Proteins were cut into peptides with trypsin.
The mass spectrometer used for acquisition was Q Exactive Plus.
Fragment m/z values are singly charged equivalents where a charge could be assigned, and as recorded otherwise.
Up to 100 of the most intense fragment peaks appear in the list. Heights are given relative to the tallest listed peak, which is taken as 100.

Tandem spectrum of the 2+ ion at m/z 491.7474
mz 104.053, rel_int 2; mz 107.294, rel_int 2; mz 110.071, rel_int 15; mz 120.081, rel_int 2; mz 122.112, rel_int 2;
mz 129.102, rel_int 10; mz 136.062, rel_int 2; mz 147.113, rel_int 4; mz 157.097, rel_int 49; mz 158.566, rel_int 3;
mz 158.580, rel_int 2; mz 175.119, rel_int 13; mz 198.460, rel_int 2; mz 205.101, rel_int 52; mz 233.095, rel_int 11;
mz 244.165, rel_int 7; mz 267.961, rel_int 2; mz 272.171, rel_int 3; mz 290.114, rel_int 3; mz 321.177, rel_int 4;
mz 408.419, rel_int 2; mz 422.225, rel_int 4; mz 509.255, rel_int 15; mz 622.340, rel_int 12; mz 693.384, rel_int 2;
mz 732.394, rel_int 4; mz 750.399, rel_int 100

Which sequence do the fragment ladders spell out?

Taking the precursor at m/z 491.7474 with its charge of 2+, we get a neutral mass of 981.480 Da.

y ions: C-terminus first, starting mass water plus a proton (19.018):
y1 147.113: +128.095 = K
y3 321.177: +174.064 = a gap consistent with S + S
y4 422.225: +101.048 = T
y5 509.255: +87.030 = S
y6 622.340: +113.085 = L/I
y7 693.384: +71.044 = A
y8 750.399: +57.015 = G
Last y ion to MH+: 232.09 = possibly M + T (order not shown)

b ions read from the N-terminal end; the starting point is a proton (1.007):
b2 233.095: +232.088 = possibly M + T (order not shown)
b3 290.114: +57.019 = G

That gives [232.088]GALST[174.064]K; these steps do not settle the rest. Each L may be isoleucine.

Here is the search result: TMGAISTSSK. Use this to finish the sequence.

- TM: calculated 232.088, observed 232.088
- SS: calculated 174.064, observed 174.064
The whole peptide comes to 981.480 Da, against 981.480 measured.

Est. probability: 99%
Matched peaks: 147.11: y1, 321.18: y3, 422.23: y4, 509.26: y5, 622.34: y6, 693.38: y7, 750.40: y8, 233.10: b2, 290.11: b3, 129.10: y1-H2O, 732.39: y8-H2O, 205.10: a2, 104.05: Imm-M